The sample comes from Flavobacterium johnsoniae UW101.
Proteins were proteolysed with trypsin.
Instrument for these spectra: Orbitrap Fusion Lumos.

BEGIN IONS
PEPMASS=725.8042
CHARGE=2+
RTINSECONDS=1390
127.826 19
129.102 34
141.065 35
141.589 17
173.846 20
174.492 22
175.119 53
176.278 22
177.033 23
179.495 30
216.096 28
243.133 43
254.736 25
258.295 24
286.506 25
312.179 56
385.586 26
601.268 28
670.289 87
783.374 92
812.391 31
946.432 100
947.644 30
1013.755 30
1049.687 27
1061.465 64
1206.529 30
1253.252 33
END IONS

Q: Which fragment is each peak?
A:
y1 175.12
y2 312.18
y5 670.29
y6 783.37
y7 946.43
y8 1061.47

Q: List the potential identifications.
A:
  ANGM(ox)DYLNDEHR [almost certain]

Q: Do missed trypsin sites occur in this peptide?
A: No missed sites.